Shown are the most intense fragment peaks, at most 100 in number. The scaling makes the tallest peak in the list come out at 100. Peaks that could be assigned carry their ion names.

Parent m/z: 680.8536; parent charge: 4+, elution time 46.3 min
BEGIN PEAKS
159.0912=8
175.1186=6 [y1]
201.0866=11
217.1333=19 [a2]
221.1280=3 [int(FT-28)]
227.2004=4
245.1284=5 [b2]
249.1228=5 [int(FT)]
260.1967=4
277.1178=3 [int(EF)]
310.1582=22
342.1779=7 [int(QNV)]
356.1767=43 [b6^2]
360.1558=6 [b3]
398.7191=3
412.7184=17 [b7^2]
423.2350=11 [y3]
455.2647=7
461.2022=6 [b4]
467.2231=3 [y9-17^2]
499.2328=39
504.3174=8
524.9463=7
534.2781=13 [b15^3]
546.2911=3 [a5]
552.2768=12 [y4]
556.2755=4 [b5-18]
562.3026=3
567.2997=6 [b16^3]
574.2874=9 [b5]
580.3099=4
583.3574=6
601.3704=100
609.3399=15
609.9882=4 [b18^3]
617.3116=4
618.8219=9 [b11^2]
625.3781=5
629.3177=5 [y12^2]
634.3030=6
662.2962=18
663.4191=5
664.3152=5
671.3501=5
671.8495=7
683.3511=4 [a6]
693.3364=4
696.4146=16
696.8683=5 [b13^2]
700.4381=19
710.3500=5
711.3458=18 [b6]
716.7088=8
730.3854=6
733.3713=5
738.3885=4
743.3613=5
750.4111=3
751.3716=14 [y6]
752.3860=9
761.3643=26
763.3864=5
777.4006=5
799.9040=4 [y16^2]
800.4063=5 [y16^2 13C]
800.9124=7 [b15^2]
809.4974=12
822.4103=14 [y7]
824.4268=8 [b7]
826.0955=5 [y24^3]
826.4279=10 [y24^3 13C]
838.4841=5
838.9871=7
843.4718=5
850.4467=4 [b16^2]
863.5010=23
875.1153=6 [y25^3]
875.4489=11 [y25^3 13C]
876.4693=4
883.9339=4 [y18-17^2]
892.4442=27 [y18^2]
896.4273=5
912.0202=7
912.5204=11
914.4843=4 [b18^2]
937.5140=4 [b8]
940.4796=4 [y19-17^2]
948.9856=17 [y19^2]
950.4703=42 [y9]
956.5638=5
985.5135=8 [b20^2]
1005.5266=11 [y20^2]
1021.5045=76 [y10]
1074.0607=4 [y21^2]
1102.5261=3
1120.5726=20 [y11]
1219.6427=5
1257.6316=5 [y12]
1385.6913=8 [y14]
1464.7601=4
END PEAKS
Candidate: PFDTIHLIGQNVGAHVAGAAAQEFTR
Estimated confidence: 99%
Runners-up: -
Mods: none
Elemental formula: C121H186N36O36
Monoisotopic mass: 2719.3830 Da
Explained intensity: 52%
Bond coverage: 22 of 25
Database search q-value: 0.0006
Source protein: Vitellogenin-1 (Yp1, P02843)
Precursor neutral mass: 2719.385 Da
Cleavage: one end was not made by the enzyme
Order not shown by the fragments: G9-Q10, A21-Q22, F24-T25

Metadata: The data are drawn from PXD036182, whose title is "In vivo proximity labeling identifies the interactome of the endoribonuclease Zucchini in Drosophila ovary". The specimen is from Drosophila melanogaster. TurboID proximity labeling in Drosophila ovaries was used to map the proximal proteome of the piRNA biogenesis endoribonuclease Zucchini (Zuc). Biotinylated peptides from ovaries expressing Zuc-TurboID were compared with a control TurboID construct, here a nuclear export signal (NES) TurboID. Recorded for this sample: material: ovary; extract: streptavidin-enriched biotinylated peptides. Peptides were produced with trypsin as the protease. Instrument used: Orbitrap Eclipse. Fragmentation used: HCD.